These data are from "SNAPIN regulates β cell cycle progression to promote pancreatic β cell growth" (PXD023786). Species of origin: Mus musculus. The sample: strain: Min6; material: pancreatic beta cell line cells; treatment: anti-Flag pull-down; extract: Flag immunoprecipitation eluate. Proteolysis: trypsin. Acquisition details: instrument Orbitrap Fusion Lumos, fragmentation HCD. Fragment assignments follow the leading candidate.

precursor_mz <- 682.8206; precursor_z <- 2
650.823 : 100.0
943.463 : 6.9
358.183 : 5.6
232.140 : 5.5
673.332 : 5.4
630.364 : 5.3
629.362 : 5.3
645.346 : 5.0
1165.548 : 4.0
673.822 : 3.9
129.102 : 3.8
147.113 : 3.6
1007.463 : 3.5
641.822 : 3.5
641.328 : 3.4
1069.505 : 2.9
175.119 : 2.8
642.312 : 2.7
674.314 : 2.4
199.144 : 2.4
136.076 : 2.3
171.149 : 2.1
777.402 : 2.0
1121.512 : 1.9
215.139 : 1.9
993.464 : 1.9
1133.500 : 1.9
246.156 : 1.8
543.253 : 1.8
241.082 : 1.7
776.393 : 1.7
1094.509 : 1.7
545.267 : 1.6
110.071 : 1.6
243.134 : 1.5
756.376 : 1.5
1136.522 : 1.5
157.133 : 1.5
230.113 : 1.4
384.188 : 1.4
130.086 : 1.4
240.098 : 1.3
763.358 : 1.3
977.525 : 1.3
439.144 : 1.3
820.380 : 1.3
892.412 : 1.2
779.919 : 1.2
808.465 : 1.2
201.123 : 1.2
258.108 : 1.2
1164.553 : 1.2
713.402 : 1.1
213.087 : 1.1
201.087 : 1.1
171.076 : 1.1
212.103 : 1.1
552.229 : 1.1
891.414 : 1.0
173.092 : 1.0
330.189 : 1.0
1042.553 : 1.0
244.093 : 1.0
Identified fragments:
y_1: 175.119
y_2: 232.140
a_3: 330.189
b_3: 358.183
y_5: 545.267
precursor-CH4SO++: 650.823
precursor-H2O++: 673.822
precursor-NH3++: 674.314
b_7-CH4SO: 756.376
b_7: 820.380
y_9-CH4SO: 943.463
y_9: 1007.463
b_10-CH4SO: 1069.505
b_10: 1133.500
First choice: SNRPAFM[Oxidation]PSEGR
Confidence in the match: likely, 70%
Measured neutral mass: 1363.627 Da